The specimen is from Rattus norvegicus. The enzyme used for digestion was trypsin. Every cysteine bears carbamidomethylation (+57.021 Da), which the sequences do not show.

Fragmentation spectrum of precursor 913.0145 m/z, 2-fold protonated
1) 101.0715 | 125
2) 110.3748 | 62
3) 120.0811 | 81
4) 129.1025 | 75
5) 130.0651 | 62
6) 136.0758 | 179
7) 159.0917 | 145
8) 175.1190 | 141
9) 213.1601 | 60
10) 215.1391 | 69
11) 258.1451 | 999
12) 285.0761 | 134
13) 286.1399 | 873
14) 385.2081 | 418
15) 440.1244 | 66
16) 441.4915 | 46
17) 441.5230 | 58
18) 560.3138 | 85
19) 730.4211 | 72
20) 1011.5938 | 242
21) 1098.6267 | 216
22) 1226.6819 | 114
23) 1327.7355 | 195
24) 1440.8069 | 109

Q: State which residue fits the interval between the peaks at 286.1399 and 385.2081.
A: The gap amounts to 99.0682; the matching residue is valine (V) at residue mass 99.0684.

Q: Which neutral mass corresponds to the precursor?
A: 1824.014 Da, calculated as (m/z − 1.00728) × 2.

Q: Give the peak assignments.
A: 175.1190: y1 +R, 560.3138: y5, 730.4211: y7 +AV, 1011.5938: y10 +PAL, 1098.6267: y11 +S, 1226.6819: y12 +Q, 1327.7355: y13 +T, 1440.8069: y14 +L, 286.1399: b3 +GDI, 385.2081: b4 +V, 258.1451: a3, 213.1601: internal-IV, 215.1391: internal-LT, 101.0715: immonium Q

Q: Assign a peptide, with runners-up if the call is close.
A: GDIVLTQSPALAVSLGQR
Posterior probability: 99%

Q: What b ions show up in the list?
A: b3 and b4.

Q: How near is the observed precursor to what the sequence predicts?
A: +2.2 ppm, based on a calculated m/z of 913.0125.

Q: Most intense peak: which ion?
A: Identity of m/z 258.1451: a3 - the first 3 residues (GDI), charge 1+, minus CO.